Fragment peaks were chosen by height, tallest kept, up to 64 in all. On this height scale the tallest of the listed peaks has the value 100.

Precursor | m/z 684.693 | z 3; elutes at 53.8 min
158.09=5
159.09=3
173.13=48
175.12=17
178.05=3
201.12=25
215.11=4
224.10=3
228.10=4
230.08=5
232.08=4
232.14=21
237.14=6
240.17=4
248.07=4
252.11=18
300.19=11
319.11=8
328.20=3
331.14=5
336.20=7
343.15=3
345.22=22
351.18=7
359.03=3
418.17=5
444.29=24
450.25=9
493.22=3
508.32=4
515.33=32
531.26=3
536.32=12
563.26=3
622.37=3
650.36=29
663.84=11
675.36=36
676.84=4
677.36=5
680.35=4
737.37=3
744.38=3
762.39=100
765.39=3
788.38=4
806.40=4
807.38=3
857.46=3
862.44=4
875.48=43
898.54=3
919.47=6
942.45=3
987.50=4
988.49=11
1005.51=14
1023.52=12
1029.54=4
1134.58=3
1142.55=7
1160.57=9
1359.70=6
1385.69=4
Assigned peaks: y(1) +R = 175.12; y(2) +G = 232.14; y(3) +I = 345.22; y(4) +V = 444.29; y(5) +A = 515.33; y(6) +C[Carbamidomethyl] = 675.36; y(7) +S = 762.39; y(8) +L = 875.48; b(2) +SI = 201.12; b(3) +V = 300.19; b(5) +VH = 536.32; b(6) +N = 650.36; b(8) +PD = 862.44; b(9) +G = 919.47; y(1)-NH3 = 158.09; y(2)-NH3 = 215.11; y(3)-NH3 = 328.20; y(7)-H2O = 744.38; y(8)-H2O = 857.46; y(13)-NH3 = 1385.69; b(10)-H2O = 988.49; b(11)-NH3 = 1160.57; b(13)-H2O = 1359.70; b(13)-H2O++ = 680.35; a(2) = 173.13; a(5) = 508.32; a(6) = 622.37; int C[Carbamidomethyl]A = 232.08; int VH = 237.14; int SC[Carbamidomethyl] = 248.07; int HN = 252.11; int SC[Carbamidomethyl]A = 319.11; int C[Carbamidomethyl]AV = 331.14; int VVH = 336.20; int VHN = 351.18; int SC[Carbamidomethyl]AV = 418.17; int VVHN = 450.25
Potential peptides: {"SIVVHNPDGSK[Carbamyl]LSC[Carbamidomethyl]AVIGR": 0.90}
Mods: carbamylation on K11 and carbamidomethylation on C14
Chemical formula: C86H146N28O28S
Monoisotopic mass: 2051.0582 Da
Explained intensity: 82%
Cleavages seen: 14 of 18
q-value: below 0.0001
Organism: Dreissena polymorpha
Residues the ladder does not order: S1-I2, V4-H5, P7-D8, S10-K11

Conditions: organism=Dreissena polymorpha. Peptides were produced with trypsin as the protease. What were the spectra measured on? Q Exactive HF.